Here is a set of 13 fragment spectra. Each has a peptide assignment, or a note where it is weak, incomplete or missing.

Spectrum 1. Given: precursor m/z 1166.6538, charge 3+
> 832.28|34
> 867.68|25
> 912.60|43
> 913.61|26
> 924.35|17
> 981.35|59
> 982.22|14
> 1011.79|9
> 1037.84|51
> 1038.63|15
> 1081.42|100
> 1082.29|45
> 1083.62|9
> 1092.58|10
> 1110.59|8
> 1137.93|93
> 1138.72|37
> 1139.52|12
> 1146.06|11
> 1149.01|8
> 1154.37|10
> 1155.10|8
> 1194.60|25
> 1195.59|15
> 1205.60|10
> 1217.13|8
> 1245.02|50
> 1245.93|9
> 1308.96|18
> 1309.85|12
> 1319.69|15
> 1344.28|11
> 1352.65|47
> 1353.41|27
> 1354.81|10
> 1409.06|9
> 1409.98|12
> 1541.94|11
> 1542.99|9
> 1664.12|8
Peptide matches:
1. TFTTDDLSQTLLSLNLAPSAVLIAVPGKPSVISK with an M+1 precursor, weak
2. TFTTDDLSQTLLSLN(+0.98)LAPSAVLIAVPGKPSVISK, very weak
Fragment matches, taking the likeliest candidate: y17²⁺ (832.28); y18²⁺ (867.68); y9 (912.60); y9 iso1 (913.61); y19²⁺ (924.35); y20²⁺ (981.35); y10 (1011.79); y21²⁺ (1037.84); y22²⁺ (1081.42); b10-H2O (1092.58); b10 (1110.59); y23²⁺ (1137.93); y24²⁺ (1194.60); b11-H2O (1205.60); y25²⁺ (1245.02); y26²⁺ or y13 (1308.96); b12-NH3 (1319.69); y27²⁺ (1352.65); y28²⁺ (1409.06)

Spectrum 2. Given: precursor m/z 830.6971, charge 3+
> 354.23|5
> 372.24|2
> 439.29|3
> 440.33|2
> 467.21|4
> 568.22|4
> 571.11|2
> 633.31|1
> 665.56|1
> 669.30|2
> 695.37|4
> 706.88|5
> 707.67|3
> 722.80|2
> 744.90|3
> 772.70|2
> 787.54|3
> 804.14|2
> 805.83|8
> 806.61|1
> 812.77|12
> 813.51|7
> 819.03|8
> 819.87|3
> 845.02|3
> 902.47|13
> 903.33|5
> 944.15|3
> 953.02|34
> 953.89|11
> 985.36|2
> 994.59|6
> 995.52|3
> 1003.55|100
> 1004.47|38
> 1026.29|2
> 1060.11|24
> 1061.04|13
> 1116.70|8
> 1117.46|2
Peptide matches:
1. EEIITTDDEDTSN(+0.98)NNSVSGSHPK, weak
2. EEIITTDDEDTSNNN(+0.98)SVSGSHPK, very weak
3. EEIITTDDEDTSNN(+0.98)NSVSGSHPK, very weak
Fragment matches, taking the likeliest candidate: b3-H2O (354.23); b3 (372.24); b4-H2O (467.21); b5-H2O (568.22); y14²⁺ (722.80); y21³⁺ (744.90); y15²⁺ (787.54); y16²⁺ (845.02); y17²⁺ (902.47); y18²⁺ (953.02); y19-H2O²⁺ (994.59); y19²⁺ (1003.55); y20²⁺ (1060.11); y21²⁺ (1116.70)

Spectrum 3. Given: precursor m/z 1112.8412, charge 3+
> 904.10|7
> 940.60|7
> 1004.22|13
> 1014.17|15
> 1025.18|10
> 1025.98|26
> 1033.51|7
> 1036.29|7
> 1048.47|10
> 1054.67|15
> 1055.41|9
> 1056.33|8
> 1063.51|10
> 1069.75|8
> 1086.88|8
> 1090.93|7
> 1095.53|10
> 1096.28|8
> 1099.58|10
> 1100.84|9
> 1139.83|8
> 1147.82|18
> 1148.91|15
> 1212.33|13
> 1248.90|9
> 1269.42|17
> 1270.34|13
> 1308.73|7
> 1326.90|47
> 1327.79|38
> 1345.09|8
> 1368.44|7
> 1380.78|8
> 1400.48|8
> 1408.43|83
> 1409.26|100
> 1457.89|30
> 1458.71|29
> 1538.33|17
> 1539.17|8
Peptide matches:
1. FNC(+57.02)VYDNEWTEAFEELQGTGEKDEAILK with an M+1 precursor, moderate
2. FNC(+57.02)VYDN(+0.98)EWTEAFEELQGTGEKDEAILK, very weak
Fragment matches, taking the likeliest candidate: y16²⁺ (904.10); y18²⁺ (1004.22); y19²⁺ (1054.67); y20²⁺ (1147.82); y21²⁺ (1212.33); y22²⁺ (1269.42); y23²⁺ (1326.90); y24²⁺ (1408.43); y25²⁺ (1457.89)

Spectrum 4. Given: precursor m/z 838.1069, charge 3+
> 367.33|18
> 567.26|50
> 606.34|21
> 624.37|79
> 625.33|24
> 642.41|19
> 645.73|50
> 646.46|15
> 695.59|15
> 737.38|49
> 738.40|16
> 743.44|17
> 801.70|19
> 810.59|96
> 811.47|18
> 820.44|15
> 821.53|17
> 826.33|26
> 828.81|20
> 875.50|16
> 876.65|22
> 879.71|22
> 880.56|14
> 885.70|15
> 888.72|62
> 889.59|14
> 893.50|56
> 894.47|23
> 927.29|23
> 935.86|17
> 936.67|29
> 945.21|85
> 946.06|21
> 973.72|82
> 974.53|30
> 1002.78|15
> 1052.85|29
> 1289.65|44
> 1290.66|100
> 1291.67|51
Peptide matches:
1. LTNAELTGGTFSLSNIGVIGGTYAR, strong
Fragment matches: y5 (567.26); y6-H2O (606.34); y6 (624.37); b6 (642.41); y14-H2O²⁺ (695.59); y7 (737.38); y7 iso1 (738.40); b7 (743.44); b16-H2O²⁺ (801.70); b16²⁺ (810.59); y16²⁺ (828.81); y9-H2O (875.50); y18-H2O²⁺ (876.65); b18-H2O²⁺ (879.71); y18²⁺ (885.70); b18²⁺ (888.72); y9 (893.50); y9 iso1 (894.47); y19²⁺ or b19-H2O²⁺ (935.86); b19²⁺ (945.21); b20²⁺ (973.72); b22²⁺ (1052.85)

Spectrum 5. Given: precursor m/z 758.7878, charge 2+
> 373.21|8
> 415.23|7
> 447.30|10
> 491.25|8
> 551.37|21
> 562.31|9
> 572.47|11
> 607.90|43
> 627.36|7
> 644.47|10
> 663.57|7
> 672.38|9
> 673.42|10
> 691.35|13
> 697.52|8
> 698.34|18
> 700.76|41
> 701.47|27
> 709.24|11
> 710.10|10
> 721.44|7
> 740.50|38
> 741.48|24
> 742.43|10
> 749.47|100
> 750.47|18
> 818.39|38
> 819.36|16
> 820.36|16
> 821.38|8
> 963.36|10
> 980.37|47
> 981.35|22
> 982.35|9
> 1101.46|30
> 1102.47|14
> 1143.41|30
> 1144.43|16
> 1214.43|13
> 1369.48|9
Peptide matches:
1. DGEAYC(+57.02)EEDYHK with an M+1 precursor, very strong
Fragment matches: b4 (373.21); y3 (447.30); y4 (562.31); y8²⁺ (572.47); y9²⁺ (607.90); y10²⁺ (672.38); y5 (691.35); y11²⁺ (700.76); precursor-H2O²⁺ (749.47); y6 (820.36); y6 iso1 (821.38); y7-NH3 (963.36); y7 (980.37); y7 iso1 (981.35); y8 (1143.41); y8 iso1 (1144.43); y9 (1214.43); b11 (1369.48)

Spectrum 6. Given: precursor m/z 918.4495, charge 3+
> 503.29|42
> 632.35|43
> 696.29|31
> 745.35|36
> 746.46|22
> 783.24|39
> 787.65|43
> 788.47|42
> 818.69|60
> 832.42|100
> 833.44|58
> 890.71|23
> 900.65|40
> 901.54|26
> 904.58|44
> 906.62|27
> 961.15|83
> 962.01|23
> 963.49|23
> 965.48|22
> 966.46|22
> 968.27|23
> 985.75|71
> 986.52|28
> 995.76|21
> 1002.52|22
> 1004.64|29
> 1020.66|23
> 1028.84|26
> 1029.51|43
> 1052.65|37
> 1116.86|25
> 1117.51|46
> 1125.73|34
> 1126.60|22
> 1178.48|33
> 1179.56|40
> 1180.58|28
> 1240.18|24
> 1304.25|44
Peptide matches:
1. AFASGDFSPQGLTENLDGLSLEDIQK with an M+1 precursor, moderate
2. AFASGDFSPQGLTEN(+0.98)LDGLSLEDIQK, very weak
Fragment matches, taking the likeliest candidate: y4 (503.29); y5 (632.35); b7 (696.29); y6 (745.35); y6 iso1 (746.46); b8 (783.24); y14²⁺ (787.65); b16²⁺ (818.69); y7 (832.42); y7 iso1 (833.44); b18²⁺ (904.58); b19²⁺ (961.15); y18²⁺ (985.75); y9 (1002.52); b20²⁺ (1004.64); y19²⁺ (1029.51); y10 (1117.51); b22²⁺ (1125.73); b12 (1178.48)

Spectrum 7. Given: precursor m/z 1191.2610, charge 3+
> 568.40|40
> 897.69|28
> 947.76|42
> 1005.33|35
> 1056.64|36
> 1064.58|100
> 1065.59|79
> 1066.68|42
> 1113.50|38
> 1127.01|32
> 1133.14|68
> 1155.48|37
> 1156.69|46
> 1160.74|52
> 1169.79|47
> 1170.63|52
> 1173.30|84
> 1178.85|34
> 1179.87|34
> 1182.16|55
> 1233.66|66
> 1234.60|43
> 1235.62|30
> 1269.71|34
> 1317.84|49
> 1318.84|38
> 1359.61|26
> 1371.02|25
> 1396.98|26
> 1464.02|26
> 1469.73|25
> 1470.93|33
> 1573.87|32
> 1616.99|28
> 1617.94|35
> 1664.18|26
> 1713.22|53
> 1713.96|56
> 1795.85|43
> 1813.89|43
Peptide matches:
1. DVFQAAGVPVKFEEIYLSETNPSMSANLDTAVK with an M+1 precursor, very weak
2. DVFQAAGVPVKFEEIYLSETN(+0.98)PSMSANLDTAVK, very weak
3. DVFQAAGVPVKFEEIYLSETNPSMSAN(+0.98)LDTAVK, very weak
4. DVFQ(+0.98)AAGVPVKFEEIYLSETNPSMSANLDTAVK, very weak
Fragment matches, taking the likeliest candidate: b16²⁺ (897.69); y21²⁺ (1156.69); b21-H2O²⁺ (1160.74); b21²⁺ (1169.79); y12 (1233.66); y12 iso1 (1234.60); b25²⁺ (1371.02); b26-H2O²⁺ (1396.98); b32²⁺ (1713.22)

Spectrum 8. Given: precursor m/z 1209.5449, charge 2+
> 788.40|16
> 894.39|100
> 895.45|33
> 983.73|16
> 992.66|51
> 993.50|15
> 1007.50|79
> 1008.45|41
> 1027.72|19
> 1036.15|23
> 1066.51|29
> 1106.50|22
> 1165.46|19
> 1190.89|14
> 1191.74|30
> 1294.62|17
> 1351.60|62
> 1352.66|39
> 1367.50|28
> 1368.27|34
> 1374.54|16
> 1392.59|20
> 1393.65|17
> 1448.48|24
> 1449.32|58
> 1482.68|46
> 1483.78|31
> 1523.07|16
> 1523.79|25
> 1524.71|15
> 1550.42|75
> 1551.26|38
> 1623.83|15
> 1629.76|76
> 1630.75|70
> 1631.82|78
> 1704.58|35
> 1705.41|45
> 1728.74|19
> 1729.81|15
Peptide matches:
1. SC(+57.02)VSPSAVFMGSTVLGNTDDNMK with an M+1 precursor, very strong
Fragment matches: b8 (788.40); y8 (894.39); y8 iso1 (895.45); y19²⁺ (992.66); y9 (1007.50); y9 iso1 (1008.45); y20²⁺ (1036.15); b10 (1066.51); y10 (1106.50); y22²⁺ (1165.46); y12 (1294.62); y13 (1351.60); y13 iso1 (1352.66); b14-H2O (1392.59); b14-H2O iso1 (1393.65); y14 (1482.68); y14 iso1 (1483.78); b15 (1523.79); b15 iso1 (1524.71); y15 (1629.76); y15 iso1 (1630.75); y16 (1728.74); y16 iso1 (1729.81)

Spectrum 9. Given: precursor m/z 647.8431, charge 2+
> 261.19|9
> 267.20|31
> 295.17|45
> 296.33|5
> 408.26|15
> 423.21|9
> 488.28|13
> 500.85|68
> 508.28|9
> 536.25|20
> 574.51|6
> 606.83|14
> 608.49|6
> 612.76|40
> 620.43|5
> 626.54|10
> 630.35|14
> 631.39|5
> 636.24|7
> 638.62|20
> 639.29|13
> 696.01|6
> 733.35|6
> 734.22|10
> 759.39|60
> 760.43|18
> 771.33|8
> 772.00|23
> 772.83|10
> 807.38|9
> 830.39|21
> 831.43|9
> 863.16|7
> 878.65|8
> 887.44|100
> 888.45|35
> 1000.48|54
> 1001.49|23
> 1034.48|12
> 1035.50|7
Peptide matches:
1. FFIGAN(+0.98)GVNINK, strong
Fragment matches: y2 (261.19); a2 (267.20); b2 (295.17); b3 (408.26); y4 (488.28); y10²⁺ (500.85); a5 (508.28); b5 (536.25); y11²⁺ (574.51); y7 (759.39); y7 iso1 (760.43); b8 (807.38); y8 (830.39); y8 iso1 (831.43); y9 (887.44); y9 iso1 (888.45); y10 (1000.48); y10 iso1 (1001.49); b10 (1034.48); b10 iso1 (1035.50)

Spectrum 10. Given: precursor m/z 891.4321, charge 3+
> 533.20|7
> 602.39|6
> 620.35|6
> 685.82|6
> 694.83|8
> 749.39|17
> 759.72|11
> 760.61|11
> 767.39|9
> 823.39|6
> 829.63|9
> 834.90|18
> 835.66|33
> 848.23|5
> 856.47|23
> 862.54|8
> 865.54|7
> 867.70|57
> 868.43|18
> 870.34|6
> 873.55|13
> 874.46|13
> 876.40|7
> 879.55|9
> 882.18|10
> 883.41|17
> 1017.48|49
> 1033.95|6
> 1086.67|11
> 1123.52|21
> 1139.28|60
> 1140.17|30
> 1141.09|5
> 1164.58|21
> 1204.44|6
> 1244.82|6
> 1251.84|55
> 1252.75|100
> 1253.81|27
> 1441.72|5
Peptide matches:
1. APPEPLC(+57.02)SGASLEVVVKDNWESMR with an M+1 precursor, strong
Fragment matches: y8²⁺ (533.20); y20³⁺ (759.72); b17²⁺ (868.43); y15²⁺ (882.18); y18²⁺ (1033.95); y20²⁺ (1139.28); y9 (1164.58); y22²⁺ (1251.84)

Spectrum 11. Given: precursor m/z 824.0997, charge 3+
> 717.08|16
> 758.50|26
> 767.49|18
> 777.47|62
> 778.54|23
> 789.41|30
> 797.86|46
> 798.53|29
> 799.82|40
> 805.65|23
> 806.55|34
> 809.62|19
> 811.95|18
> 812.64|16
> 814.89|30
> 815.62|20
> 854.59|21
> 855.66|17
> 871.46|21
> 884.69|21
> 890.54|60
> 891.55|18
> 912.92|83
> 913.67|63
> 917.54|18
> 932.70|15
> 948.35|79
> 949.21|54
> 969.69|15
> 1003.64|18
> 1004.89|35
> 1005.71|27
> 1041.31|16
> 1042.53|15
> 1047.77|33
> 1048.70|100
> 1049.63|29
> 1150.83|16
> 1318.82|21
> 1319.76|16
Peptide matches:
1. GLGFSIAGGIGN(+0.98)QHIPGDNGIFVTK, weak
2. GLGFSIAGGIGNQ(+0.98)HIPGDNGIFVTK, very weak
3. GLGFSIAGGIGNQHIPGDN(+0.98)GIFVTK, very weak
Fragment matches, taking the likeliest candidate: b17²⁺ (789.41); y15²⁺ (799.82); y17²⁺ (884.69); y18²⁺ (912.92); b20²⁺ (932.70); y19²⁺ (948.35); y20²⁺ (1004.89); y10 (1047.77); y21²⁺ (1048.70); y23²⁺ (1150.83)

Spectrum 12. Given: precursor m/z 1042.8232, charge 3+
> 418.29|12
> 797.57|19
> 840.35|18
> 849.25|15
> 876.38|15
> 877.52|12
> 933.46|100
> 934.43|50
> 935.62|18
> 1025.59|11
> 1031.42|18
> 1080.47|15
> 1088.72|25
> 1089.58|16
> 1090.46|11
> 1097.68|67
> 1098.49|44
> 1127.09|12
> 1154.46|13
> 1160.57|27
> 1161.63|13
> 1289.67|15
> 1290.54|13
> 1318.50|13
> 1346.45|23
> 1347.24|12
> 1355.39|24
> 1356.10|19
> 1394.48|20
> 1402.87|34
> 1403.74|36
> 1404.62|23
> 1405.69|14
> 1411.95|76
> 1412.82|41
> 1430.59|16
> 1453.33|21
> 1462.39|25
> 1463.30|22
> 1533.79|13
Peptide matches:
1. GVDGFHVQNAQ(+0.98)YLYEDENLGDETLITGK, weak
2. GVDGFHVQN(+0.98)AQYLYEDENLGDETLITGK, very weak
3. GVDGFHVQ(+0.98)NAQYLYEDENLGDETLITGK, very weak
Fragment matches, taking the likeliest candidate: y4 (418.29); b14²⁺ (797.57); b8 (840.35); y15²⁺ (849.25); y8 (876.38); y9 (933.46); y9 iso1 (934.43); b19²⁺ (1097.68); b11 (1154.46); y11 (1160.57); y11 iso1 (1161.63); y12 (1289.67); y12 iso1 (1290.54); b24²⁺ (1355.39); b25-H2O²⁺ (1402.87); y13 (1404.62); y13 iso1 (1405.69); b25²⁺ (1411.95); b13 (1430.59); b26-H2O²⁺ (1453.33); b26²⁺ (1462.39); y14 (1533.79)

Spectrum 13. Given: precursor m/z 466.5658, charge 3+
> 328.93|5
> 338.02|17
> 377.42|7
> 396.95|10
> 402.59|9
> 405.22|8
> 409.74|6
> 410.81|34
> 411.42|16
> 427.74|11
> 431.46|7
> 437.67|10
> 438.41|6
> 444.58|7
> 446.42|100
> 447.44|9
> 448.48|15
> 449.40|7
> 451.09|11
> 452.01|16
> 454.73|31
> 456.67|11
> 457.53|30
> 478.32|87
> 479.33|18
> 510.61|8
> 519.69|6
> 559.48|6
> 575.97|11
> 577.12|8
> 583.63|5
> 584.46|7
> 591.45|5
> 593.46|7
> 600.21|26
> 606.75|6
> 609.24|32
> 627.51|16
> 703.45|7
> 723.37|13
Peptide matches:
1. VGPHMSNPVTMAR with an M+1 precursor, very strong
Fragment matches: y6²⁺ (338.02); b8²⁺ (410.81); y8²⁺ (438.41); y4 (478.32); y4 iso1 (479.33); b6 (609.24); b7 (723.37)

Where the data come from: Biological source: Magallana gigas. Peptides were generated by digestion with trypsin. The fragment scans are low resolution (about ±0.5 m/z).